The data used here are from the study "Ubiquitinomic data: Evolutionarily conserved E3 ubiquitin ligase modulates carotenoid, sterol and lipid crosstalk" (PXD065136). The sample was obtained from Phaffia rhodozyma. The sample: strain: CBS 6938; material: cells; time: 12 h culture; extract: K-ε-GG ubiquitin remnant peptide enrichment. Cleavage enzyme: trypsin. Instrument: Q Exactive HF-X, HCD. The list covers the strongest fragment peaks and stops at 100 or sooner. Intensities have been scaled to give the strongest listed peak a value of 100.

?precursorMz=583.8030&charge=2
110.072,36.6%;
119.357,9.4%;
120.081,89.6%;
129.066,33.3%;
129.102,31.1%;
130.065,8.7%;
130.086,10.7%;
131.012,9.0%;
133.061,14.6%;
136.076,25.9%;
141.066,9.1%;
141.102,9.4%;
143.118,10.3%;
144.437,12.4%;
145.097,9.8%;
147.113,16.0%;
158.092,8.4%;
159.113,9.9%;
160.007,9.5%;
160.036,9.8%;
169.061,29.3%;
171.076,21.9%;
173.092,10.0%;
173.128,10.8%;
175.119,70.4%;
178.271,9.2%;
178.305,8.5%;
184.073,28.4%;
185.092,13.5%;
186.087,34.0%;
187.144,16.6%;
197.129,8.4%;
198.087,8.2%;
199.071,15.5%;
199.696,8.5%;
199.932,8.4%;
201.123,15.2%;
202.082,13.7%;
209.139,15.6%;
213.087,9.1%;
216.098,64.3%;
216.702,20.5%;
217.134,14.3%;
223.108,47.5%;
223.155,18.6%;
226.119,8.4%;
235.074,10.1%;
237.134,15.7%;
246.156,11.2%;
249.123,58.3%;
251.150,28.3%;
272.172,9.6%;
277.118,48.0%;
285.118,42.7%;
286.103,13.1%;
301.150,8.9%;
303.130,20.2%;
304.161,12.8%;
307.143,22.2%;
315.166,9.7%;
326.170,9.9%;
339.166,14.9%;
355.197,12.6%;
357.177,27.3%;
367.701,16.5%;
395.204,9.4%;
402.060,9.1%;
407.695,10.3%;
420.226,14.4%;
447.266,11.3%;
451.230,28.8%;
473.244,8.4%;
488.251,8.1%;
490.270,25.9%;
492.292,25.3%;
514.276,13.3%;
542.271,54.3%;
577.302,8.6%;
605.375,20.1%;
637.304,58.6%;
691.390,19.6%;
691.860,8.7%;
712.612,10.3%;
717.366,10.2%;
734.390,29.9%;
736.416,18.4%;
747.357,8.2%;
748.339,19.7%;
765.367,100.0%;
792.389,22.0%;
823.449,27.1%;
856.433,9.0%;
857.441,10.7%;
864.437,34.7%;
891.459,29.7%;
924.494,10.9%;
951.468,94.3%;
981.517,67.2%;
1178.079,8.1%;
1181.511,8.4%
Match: GQGTSMLFVAR
ID confidence: 99%
Modifications: none
Chemical formula: C50H83N15O15S
Mass error: +0.1 ppm
Backbone bonds with an ion: 8 of 10
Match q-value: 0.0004
From protein: Coatomer subunit alpha (A0A0F7SNQ0)
Taxon: Phaffia rhodozyma
Residues the ladder does not order: G1-Q2, F8-V9
Peak assignments: F immonium (120.081) | y1 (175.119) | y9 (981.517) | b2 (186.087) | b2-NH3 (169.061) | y7 (823.449) | y4 (492.292) | y5 (605.375) | y6 (736.416) | y2 (246.156) | y8 (924.494) | a2 (158.092)